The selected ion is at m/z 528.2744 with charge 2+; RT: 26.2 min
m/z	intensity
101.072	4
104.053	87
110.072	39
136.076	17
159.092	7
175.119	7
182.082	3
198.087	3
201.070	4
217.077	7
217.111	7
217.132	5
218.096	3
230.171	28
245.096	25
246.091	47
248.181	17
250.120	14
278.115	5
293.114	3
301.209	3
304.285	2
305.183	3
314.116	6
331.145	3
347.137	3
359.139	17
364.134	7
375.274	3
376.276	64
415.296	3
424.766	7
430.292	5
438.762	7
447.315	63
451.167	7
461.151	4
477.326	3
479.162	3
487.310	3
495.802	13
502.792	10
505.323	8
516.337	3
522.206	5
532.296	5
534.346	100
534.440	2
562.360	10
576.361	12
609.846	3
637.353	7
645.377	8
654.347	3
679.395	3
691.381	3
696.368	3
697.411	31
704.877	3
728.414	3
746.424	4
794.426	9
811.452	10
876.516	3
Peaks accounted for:
104.05	immonium M
136.08	immonium Y
218.10	internal MN-CO
230.17	cleaved tag
245.10	b2
246.09	internal MN
250.12	internal NY-CO
278.12	internal NY
331.15	a3
359.14	b3
376.28	y1
447.32	y2
516.34	y3-H2O
522.21	b4
534.35	y3
679.40	y4-H2O
697.41	y4
794.43	y5-NH3
811.45	y5
Assignment: (+42.01)-AMNYSAK(+229.16) (secure, 99%)
Calculated mass: 1054.5320 Da
Error: +2.1 ppm
Share of listed intensity explained: 66%
Cleavages seen: 5 of 6
Protein match: Cell cycle control protein 50A (Tmem30a, Q6AY41)
Protein positions: 2-8
Neutral mass: 1054.534 Da
Order not shown by the fragments: A1-M2

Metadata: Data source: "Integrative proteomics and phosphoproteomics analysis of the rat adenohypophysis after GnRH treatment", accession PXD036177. Organism(s): Rattus norvegicus. Sample details: material: adenohypophysis; multiplexed conditions: negative control and GnRH (gonadorelin) treated. Proteolysis: trypsin. Mass spectrometer Q Exactive HF, fragmentation HCD.